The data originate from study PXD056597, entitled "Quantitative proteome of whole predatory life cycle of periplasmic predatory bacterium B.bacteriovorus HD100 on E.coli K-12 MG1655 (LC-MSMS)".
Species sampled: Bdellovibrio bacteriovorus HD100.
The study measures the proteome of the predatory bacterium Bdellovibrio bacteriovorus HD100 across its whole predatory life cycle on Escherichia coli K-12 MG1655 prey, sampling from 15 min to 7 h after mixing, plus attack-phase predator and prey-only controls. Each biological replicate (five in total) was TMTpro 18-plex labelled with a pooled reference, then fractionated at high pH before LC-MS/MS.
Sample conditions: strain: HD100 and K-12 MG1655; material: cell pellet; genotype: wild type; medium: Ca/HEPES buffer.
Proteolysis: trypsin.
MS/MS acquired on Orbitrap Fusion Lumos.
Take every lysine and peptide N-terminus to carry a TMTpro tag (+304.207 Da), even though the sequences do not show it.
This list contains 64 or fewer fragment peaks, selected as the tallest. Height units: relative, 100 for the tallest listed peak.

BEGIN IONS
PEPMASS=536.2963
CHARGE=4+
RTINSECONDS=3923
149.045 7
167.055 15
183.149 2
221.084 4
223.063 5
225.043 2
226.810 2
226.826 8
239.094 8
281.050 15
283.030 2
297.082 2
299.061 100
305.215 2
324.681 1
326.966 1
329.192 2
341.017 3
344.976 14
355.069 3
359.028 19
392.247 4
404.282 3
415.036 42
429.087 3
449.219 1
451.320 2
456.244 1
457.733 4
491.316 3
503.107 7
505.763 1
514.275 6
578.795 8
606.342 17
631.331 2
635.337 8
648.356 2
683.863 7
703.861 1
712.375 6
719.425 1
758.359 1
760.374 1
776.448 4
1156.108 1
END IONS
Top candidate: SVDLGPLELHEYRPGR, 99%
Modifications: only the fixed ones
Chemical formula: C89[13C]7H153N25[15N]2O28
Monoisotopic mass: 2141.1554 Da
Intensity explained: 23%
Backbone bonds with an ion: 11 of 15
Source protein: HTH lysR-type domain-containing protein (B9G79_13995, A0A1Z3NAZ6)
Position in protein: 111-126
Residues whose order the peaks leave open: H10-E11, Y12-R13, P14-R16
Ion assignments: 606.342 is b3, 578.795 is y9++, 635.337 is y10++, 683.863 is y11++, 712.375 is y12++, 514.275 is y8++, 457.733 is y7++, 776.448 is b5, 392.247 is b1, 491.316 is b2, 329.192 is y3, 648.356 is y5, 305.215 is tag ion, 631.331 is y5-NH3, 456.244 is y11+++, 324.681 is y5++, 505.763 is y8-NH3++, 719.425 is b4, 760.374 is y6-NH3, 449.219 is y7-NH3++, 703.861 is y12-NH3++